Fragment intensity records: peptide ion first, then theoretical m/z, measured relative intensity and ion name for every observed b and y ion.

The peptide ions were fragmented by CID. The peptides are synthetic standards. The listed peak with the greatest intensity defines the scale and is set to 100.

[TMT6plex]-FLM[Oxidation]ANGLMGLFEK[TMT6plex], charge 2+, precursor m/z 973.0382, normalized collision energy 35
<pre>
{822.492, 100%} "y5"
{652.387, 67%} "y3"
{1123.584, 53%} "b8"
{953.533, 51%} "y6"
{377.239, 47%} "b1"
{376.276, 38%} "y1"
{505.318, 35%} "y2"
{1237.681, 35%} "y9"
{1308.718, 35%} "y10"
{490.323, 31%} "b2"
{1455.754, 31%} "y11"
{992.544, 29%} "b7"
{765.471, 27%} "y4"
{1293.690, 24%} "b10"
{637.358, 22%} "b3"
{708.395, 22%} "b4"
{1440.758, 16%} "b11"
{879.460, 15%} "b6"
{1568.838, 15%} "y12"
{1066.617, 13%} "y7"
{1569.801, 13%} "b12"
{1180.606, 5%} "b9"
{619.344, 4%} "y9^2+"
{728.380, 2%} "y11^2+"
{784.923, 2%} "y12^2+"
</pre>

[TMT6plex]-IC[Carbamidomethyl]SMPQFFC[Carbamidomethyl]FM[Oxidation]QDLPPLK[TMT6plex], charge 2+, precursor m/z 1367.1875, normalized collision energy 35
<pre>
{683.465, 100%} "y4"
{796.549, 46%} "y5"
{721.357, 26%} "b4"
{1937.826, 23%} "b13"
{586.413, 14%} "y3"
{1240.606, 14%} "b8"
{1093.537, 12%} "b7"
{590.317, 11%} "b3"
{946.469, 9%} "b6"
{1400.636, 7%} "b9"
{911.576, 6%} "y6"
{1547.705, 6%} "b10"
{1493.769, 5%} "y10"
{1640.838, 5%} "y11"
{503.285, 4%} "b2"
{1039.635, 4%} "y7"
{1186.670, 3%} "y8"
{1333.739, 3%} "y9"
{1787.906, 3%} "y12"
{1822.799, 3%} "b12"
{489.360, 2%} "y2"
{1007.012, 2%} "y14^2+"
{1694.740, 2%} "b11"
</pre>

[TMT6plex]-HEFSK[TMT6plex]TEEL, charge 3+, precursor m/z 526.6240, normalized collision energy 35
<pre>
{659.364, 100%} "b7^2+"
{544.319, 53%} "b5^2+"
{723.885, 44%} "b8^2+"
{594.843, 26%} "b6^2+"
{496.272, 12%} "b2"
{322.174, 7%} "b3^2+"
{367.229, 7%} "b1"
{468.266, 7%} "y6^2+"
{261.145, 5%} "y2"
{365.690, 5%} "b4^2+"
{424.750, 5%} "y5^2+"
{491.235, 5%} "y4"
{935.525, 5%} "y6"
{248.639, 2%} "b2^2+"
{541.800, 2%} "y7^2+"
{643.340, 2%} "b3"
{848.493, 2%} "y5"
</pre>

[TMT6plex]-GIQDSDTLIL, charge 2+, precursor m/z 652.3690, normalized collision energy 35
<pre>
{1059.552, 100%} "b8"
{245.186, 17%} "y2"
{643.361, 17%} "b4"
{946.468, 8%} "b7"
</pre>

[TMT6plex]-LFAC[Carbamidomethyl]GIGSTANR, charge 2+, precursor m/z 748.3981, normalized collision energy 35
<pre>
{1153.542, 100%} "y11"
{1006.473, 58%} "y10"
{891.496, 51%} "b6"
{343.254, 49%} "b1"
{490.323, 47%} "b2"
{935.436, 47%} "y9"
{561.360, 37%} "b3"
{721.390, 36%} "b4"
{778.412, 35%} "b5"
{775.406, 32%} "y8"
{605.300, 31%} "y6"
{1321.677, 19%} "b11"
{948.517, 18%} "b7"
{718.384, 15%} "y7"
{1136.597, 15%} "b9"
{1035.549, 14%} "b8"
{1207.634, 10%} "b10"
{548.279, 8%} "y5"
{360.199, 4%} "y3"
{461.247, 4%} "y4"
{289.162, 3%} "y2"
{577.275, 2%} "y11^2+"
</pre>

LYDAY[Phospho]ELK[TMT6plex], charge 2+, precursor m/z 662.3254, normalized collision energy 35
<pre>
{376.276, 100%} "y1"
{861.432, 48%} "y4"
{524.252, 43%} "y6^2+"
{489.360, 42%} "y2"
{948.375, 37%} "b7"
{618.402, 36%} "y3"
{1047.496, 33%} "y6"
{932.469, 29%} "y5"
{392.182, 22%} "b3"
{706.248, 19%} "b5"
{605.783, 18%} "y7^2+"
{463.219, 14%} "b4"
{835.291, 14%} "b6"
{277.155, 8%} "b2"
{466.738, 7%} "y5^2+"
{431.220, 3%} "y4^2+"
</pre>

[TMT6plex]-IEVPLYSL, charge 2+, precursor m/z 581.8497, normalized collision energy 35
<pre>
{944.565, 100%} "b6"
{781.502, 59%} "b5"
{571.365, 52%} "b3"
{592.334, 43%} "y5"
{219.134, 41%} "y2"
{382.197, 26%} "y3"
{1031.597, 7%} "b7"
{343.254, 4%} "b1"
{495.281, 4%} "y4"
{691.403, 4%} "y6"
</pre>

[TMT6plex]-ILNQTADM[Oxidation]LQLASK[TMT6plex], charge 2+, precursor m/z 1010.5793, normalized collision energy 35
<pre>
{985.552, 100%} "b7"
{463.308, 43%} "y2"
{534.345, 43%} "y3"
{376.276, 29%} "y1"
{456.338, 29%} "b2"
{570.381, 29%} "b3"
{647.429, 29%} "y4"
{698.440, 29%} "b4"
{799.488, 29%} "b5"
{888.572, 29%} "y6"
{1035.607, 29%} "y7"
{343.254, 14%} "b1"
{775.488, 14%} "y5"
{870.525, 14%} "b6"
{1150.634, 14%} "y8"
</pre>

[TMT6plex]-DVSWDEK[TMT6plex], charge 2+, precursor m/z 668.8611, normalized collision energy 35
<pre>
{832.404, 100%} "b5"
{505.318, 82%} "y2"
{893.457, 34%} "y5"
{345.197, 31%} "b1"
{992.525, 22%} "y6"
{376.276, 17%} "y1"
{444.266, 17%} "b2"
{806.425, 16%} "y4"
{620.345, 15%} "y3"
{961.446, 15%} "b6"
{531.298, 14%} "b3"
{717.377, 6%} "b4"
</pre>